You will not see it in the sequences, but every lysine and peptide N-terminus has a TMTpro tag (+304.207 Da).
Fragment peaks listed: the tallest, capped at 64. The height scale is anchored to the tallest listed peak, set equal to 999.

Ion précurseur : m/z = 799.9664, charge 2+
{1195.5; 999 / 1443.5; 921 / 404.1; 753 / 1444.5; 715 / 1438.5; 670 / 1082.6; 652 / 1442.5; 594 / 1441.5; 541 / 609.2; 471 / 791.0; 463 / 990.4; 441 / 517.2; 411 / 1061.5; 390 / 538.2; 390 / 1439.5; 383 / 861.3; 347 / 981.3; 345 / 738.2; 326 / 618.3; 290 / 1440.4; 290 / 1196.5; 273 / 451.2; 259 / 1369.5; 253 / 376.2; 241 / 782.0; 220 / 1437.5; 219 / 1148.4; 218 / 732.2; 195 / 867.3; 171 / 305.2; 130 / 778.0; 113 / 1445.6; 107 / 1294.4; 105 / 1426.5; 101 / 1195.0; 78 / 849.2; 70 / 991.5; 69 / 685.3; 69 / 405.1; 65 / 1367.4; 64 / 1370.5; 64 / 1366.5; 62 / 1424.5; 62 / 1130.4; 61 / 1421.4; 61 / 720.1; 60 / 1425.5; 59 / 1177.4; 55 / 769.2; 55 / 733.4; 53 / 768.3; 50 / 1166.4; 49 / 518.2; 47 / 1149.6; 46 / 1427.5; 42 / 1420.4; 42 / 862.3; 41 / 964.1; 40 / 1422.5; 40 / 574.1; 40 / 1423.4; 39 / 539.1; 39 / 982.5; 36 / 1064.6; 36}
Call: VLTNEEASK [99%]
PTMs: only the fixed ones; Precursor mass error: +0.6 ppm; Matched intensity: 55%; Observed mass: 1597.918 Da; Order not fixed by the main ion series: none
Annotation:
| m/z | ion |
|---|---|
| 376.2 | a1+ |
| 404.1 | b1+ |
| 405.1 | b1+ iso1 |
| 451.2 | y1+ |
| 517.2 | b2+ |
| 518.2 | b2+ iso1 |
| 538.2 | y2+ |
| 539.1 | y2+ iso1 |
| 609.2 | y3+ |
| 618.3 | b3+ |
| 732.2 | b4+ |
| 733.4 | b4+ iso1 |
| 738.2 | y4+ |
| 791.0 | p-H2O++ |
| 861.3 | b5+ |
| 862.3 | b5+ iso1 |
| 867.3 | y5+ |
| 981.3 | y6+ |
| 982.5 | y6+ iso1 |
| 990.4 | b6+ |
| 991.5 | b6+ iso1 |
| 1061.5 | b7+ |
| 1082.6 | y7+ |
| 1130.4 | b8-H2O+ |
| 1148.4 | b8+ |
| 1149.6 | b8+ iso1 |
| 1195.5 | y8+ |
| 1196.5 | y8+ iso1 |

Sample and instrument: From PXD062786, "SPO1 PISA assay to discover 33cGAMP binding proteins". The sample comes from Bacillus phage SPO1. Infected lysate plus ligand (200 µM) heated 48–58 °C; soluble fraction reduced, alkylated, precipitated, trypsin/LysC digested, TMTpro 16-plex labelled, pooled, high-pH fractionated (6); Orbitrap Eclipse with FAIMS, 180-min nanoLC, SPS-MS3 quantification. The sample: material: phage-infected cell lysate; extract: soluble protein after heat treatment (PISA); multiplexed conditions: buffer control, 3′3′-cGAMP 200 µM, 3′3′-cGG 200 µM; heat gradient 48–58 °C. Cleaved with trypsin. The spectra come from Orbitrap Eclipse, and fragmentation was by CID. MS2 resolution: low (0.5 m/z tolerance).